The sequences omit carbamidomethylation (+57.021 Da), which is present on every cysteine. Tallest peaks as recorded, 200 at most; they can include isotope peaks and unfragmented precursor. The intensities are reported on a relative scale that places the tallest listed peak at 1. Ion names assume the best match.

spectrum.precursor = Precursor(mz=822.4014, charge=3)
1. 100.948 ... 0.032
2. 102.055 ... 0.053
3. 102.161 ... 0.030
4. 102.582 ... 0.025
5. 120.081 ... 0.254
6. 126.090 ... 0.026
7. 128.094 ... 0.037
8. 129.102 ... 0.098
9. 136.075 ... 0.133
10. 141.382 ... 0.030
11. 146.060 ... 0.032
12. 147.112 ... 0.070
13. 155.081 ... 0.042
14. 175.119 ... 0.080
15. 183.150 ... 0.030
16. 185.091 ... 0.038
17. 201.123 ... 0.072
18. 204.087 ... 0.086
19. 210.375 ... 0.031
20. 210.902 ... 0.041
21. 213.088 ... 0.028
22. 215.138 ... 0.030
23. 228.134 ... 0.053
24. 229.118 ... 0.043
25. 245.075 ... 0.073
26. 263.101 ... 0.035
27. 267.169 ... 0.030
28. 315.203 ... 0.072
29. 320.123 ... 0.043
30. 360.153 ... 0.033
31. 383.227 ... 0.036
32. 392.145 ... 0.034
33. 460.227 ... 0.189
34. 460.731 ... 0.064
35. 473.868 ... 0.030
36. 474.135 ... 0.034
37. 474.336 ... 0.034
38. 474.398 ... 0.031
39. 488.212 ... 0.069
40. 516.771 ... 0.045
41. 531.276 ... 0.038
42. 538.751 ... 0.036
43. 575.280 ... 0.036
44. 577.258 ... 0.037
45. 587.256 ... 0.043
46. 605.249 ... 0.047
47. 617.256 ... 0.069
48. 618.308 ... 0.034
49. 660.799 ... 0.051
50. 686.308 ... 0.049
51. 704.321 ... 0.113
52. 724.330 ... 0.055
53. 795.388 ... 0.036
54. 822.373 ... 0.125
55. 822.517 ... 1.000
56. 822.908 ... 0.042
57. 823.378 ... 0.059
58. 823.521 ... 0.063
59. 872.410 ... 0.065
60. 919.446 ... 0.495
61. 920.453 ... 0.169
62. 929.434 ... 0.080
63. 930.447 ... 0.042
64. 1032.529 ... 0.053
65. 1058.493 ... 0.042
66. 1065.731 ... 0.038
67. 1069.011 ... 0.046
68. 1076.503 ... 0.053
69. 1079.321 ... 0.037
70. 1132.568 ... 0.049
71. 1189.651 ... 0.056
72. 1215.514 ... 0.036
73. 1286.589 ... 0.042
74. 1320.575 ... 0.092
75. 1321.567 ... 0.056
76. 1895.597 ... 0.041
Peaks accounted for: 102.055 E immonium | 120.081 F immonium | 129.102 y(1)-18 | 147.112 y(1) | 155.081 internal PG | 201.123 y(2)-17 | 245.075 internal DE | 263.101 internal FD | 315.203 y(3) | 320.123 internal GFD | 392.145 internal FDE | 460.227 y(9)^2+ | 460.731 y(9)^2+ 13C | 488.212 internal PAGFD | 516.771 y(10)^2+ | 531.276 y(5) | 575.280 b(6) | 617.256 internal PAGFDE | 618.308 y(6) | 686.308 b(7)-18 | 704.321 b(7) | 872.410 b(9) | 919.446 y(9) | 920.453 y(9) 13C | 929.434 b(10) | 1032.529 y(10) | 1058.493 b(11)-18 | 1076.503 b(11) | 1320.575 b(13)
Best candidate: TPFAASEPAGFDELLPGFSSEPAK
ID confidence: 0.99
PTMs: none; Elemental formula: C113H165N25O37; Mass error: +1.0 ppm; Source protein: J domain-containing protein (AXG93_2189s1230, A0A176WQV3); Taxon: Marchantia polymorpha; Precursor neutral mass: 2464.182 Da; Stretches of unproven order: T1-S6, P8-A9, D12-E13, P16-F18, S20-E21, P22-A23

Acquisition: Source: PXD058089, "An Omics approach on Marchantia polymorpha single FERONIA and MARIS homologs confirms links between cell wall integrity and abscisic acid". Biological source: Marchantia polymorpha. The sample: run type: fraction series; material: thallus with rhizoids; pooled conditions: Tak-1, Tak-2, Mpfer-1, Mpmri-1; extract: strong cation exchange fractionation; fraction: SCX fraction 6. Proteins were proteolysed with trypsin. Spectra were recorded on Q Exactive Plus using HCD fragmentation.